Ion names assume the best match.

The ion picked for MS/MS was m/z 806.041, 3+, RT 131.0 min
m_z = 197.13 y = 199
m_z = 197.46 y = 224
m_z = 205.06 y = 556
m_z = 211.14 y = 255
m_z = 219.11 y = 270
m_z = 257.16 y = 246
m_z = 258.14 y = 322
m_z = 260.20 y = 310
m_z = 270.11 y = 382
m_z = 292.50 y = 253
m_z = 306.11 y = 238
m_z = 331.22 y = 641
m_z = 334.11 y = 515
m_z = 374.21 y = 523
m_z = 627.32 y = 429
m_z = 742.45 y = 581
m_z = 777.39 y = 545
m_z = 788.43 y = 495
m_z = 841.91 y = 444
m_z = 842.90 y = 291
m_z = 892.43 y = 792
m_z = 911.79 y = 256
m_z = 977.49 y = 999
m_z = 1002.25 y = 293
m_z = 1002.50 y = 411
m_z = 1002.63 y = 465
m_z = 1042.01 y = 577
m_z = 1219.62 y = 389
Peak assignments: 331.22 y2 | 627.32 y10^2+ | 777.39 y13^2+ | 841.91 y14^2+ | 892.43 y15^2+ | 977.49 y17^2+ | 1042.01 y18^2+ | 205.06 b2 | 334.11 b3 | 270.11 b3-64 | 306.11 a3
Peptide: M(ox)GEEGLTEVSNPSEFFISDRR (90%)
Modified residues: oxidation on M1 | Monoisotopic mass: 2415.1013 Da | Intensity explained: 51% | Backbone bonds with an ion: 8 of 20 | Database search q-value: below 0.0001 | Protein: DNA repair protein RadA (radA, Q8KD59) | Protein's organism: Chlorobaculum tepidum | Precursor neutral mass: 2415.101 Da

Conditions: Material from Chlorobaculum tepidum TLS was analysed. Recorded for this sample: material: whole cell lysate; time: 40 hours post incubation. Proteins were proteolysed with trypsin. Peptide fragmentation: HCD.